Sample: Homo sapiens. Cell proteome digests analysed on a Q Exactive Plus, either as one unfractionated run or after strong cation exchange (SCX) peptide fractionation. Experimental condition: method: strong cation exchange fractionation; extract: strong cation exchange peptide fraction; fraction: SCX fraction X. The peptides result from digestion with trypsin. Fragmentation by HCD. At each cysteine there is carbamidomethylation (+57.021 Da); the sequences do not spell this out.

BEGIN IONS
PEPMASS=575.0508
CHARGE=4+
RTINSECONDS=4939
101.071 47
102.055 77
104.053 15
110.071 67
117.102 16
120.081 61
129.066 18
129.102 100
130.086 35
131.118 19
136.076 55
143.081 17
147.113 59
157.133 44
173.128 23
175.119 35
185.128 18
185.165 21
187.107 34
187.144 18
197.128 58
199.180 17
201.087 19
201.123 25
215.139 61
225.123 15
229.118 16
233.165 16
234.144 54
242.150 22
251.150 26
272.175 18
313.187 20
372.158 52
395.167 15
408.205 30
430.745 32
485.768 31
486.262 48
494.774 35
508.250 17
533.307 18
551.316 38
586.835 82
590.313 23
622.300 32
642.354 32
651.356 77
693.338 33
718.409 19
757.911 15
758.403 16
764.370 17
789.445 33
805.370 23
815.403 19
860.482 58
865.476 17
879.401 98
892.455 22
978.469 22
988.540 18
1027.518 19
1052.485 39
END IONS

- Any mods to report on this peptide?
  Yes, modified as follows: oxidation on M3.

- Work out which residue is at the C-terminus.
  Lysine, K.

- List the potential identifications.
  ELM(ox)LHAADVEALQAAKEQVSK
Certainty: confident
Close rivals: n/a

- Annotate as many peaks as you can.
  y1+ 147.113, y2+ 234.144, y5+ 590.313, y6+ 718.409, y7+ 789.445, y8+ 860.482, y8++ 430.745, y9+ 988.540, y9++ 494.774, y10++ 551.316, y11++ 586.835, y12++ 651.356, y14++ 758.403, y1-H2O+ 129.102, y1-NH3+ 130.086, y9-H2O++ 485.768, y9-NH3++ 486.262, y12-H2O++ 642.354, b2-H2O+ 225.123, b3-H2O+ 372.158, b5-H2O+ 622.300, b6-H2O+ 693.338, b7-H2O+ 764.370, b8-H2O+ 879.401, b9-H2O+ 978.469, a1+ 102.055, a2+ 215.139, int(AA) 143.081, int(AL-CO) 157.133, int(AL) 185.128, int(VS) 187.107, int(EA) 201.087, int(VE-CO) 201.123, int(VE) 229.118, int(LQ) 242.150, int(LH) 251.150, int(ALQ) 313.187, int(HAAD) 395.167, immonium Q 101.071, immonium M 104.053, immonium H 110.071

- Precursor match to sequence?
  Error in ppm: +0.3 (calculated m/z 575.0506).

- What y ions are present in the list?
  y1, y2, y5, y6, y7, y8, y9, y10, y11, y12 and y14.

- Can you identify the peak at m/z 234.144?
  The ion y2+ gives the peak at m/z 234.144; it corresponds to the last 2 residues (SK), charge 1+.